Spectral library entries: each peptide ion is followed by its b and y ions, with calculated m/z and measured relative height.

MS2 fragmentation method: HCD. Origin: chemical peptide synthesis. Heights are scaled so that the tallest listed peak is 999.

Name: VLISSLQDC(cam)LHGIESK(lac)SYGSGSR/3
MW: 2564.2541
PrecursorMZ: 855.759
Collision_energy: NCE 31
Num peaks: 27
136.073 68 imm(Y)
175.119 251 y1
213.160 999 b2
319.172 24 y3
326.244 117 b3
406.204 54 y4
413.276 64 b4
457.222 62 y8(2+)
463.226 146 y5
500.308 32 b5
613.392 53 b6
626.289 113 y6
650.312 6 y12(2+)
713.321 192 y7
718.842 64 y13(2+)
775.384 55 y14(2+)
912.913 5 y16(2+)
913.437 208 y8
1000.469 117 y9
1033.484 10 y18(2+)
1077.000 18 y19(2+)
1129.512 115 y10
1242.596 45 y11
1266.651 5 b11
1299.618 152 y12
1436.676 131 y13
1549.760 17 y14

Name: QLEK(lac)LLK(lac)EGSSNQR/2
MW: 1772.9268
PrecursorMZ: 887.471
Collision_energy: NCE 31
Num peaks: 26
175.119 330 y1
242.150 254 b2
303.178 37 y2
371.193 402 b3
417.220 87 y3
489.236 19 y8(2+)
504.252 142 y4
545.778 13 y9(2+)
563.821 26 b8(2+)
571.309 179 b4
591.284 199 y5
602.320 29 y10(2+)
648.306 809 y6
679.364 13 b11(2+)
684.393 161 b5
777.349 827 y7
797.477 91 b6
823.441 5 y13(2+)
977.465 999 y8
997.593 8 b7
1090.549 875 y9
1126.635 5 b8
1203.633 501 y10
1403.749 227 y11
1532.792 174 y12
1645.875 12 y13

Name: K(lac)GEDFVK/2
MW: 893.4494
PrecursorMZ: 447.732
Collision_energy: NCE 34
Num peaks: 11
147.113 661 y1
246.181 313 y2
258.145 207 b2
387.187 215 b3
393.250 236 y3
502.214 359 b4
508.277 153 y4
637.319 172 y5
649.283 112 b5
694.341 999 y6
748.351 13 b6